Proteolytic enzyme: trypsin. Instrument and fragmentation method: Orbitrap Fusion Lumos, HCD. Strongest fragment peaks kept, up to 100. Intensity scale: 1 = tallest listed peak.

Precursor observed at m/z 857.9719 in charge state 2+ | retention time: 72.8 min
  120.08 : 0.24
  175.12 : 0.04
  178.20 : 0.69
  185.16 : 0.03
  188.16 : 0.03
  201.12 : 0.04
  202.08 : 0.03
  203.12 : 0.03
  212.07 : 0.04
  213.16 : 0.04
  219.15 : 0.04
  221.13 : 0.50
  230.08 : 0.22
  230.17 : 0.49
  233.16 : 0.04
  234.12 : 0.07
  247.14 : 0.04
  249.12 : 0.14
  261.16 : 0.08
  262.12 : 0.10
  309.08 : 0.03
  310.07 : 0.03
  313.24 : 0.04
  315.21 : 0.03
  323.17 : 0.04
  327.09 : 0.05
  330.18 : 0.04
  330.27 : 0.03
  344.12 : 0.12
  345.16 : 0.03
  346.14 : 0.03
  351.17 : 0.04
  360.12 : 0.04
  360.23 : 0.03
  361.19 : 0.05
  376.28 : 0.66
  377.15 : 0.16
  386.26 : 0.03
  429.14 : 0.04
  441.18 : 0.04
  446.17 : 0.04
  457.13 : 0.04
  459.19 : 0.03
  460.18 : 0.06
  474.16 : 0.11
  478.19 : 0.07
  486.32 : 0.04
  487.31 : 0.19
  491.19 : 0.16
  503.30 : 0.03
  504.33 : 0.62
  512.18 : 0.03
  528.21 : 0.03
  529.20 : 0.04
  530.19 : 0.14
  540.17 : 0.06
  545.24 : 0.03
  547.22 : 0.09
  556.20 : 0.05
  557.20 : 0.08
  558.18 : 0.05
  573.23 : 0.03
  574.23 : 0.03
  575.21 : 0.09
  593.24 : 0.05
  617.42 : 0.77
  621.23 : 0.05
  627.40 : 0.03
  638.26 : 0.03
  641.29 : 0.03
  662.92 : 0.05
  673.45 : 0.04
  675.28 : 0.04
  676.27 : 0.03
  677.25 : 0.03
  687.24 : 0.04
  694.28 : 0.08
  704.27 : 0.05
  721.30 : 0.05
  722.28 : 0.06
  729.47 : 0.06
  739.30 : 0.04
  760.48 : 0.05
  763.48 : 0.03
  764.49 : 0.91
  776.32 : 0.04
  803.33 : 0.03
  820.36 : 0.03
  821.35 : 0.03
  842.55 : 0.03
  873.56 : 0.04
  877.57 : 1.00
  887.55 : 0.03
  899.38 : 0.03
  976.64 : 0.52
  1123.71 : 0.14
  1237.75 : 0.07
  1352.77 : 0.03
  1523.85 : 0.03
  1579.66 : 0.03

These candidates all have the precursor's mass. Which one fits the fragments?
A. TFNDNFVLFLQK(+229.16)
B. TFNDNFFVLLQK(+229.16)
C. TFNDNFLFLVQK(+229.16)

Answer A: TFNDNFVLFLQK(+229.16).

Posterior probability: 0.99
Assigned peaks: Imm-F = 120.08, internal VL-CO = 185.16, internal ND-CO = 202.08, internal VL = 213.16, internal FV-CO = 219.15, a2 = 221.13, internal ND = 230.08, tag ion = 230.17, internal LF-CO = 233.16, internal FN-CO = 234.12, internal FV = 247.14, b2 = 249.12, internal LF = 261.16, internal FN = 262.12, internal NDN = 344.12, b3-H2O = 345.16, b3-NH3 = 346.14, internal FVL = 360.23, internal NFV = 361.19, y1 = 376.28, internal FND = 377.15, b4-H2O = 460.18, b4 = 478.19, y2-H2O = 486.32, y2-NH3 = 487.31, internal FNDN = 491.19, y2 = 504.33, b5-H2O = 574.23, b5-NH3 = 575.21, y3 = 617.42, b6-H2O = 721.30, b6-NH3 = 722.28, b6 = 739.30, y4 = 764.49, b7-H2O = 820.36, b7-NH3 = 821.35, y5 = 877.57, y6 = 976.64, y7 = 1123.71, y8 = 1237.75, y9 = 1352.77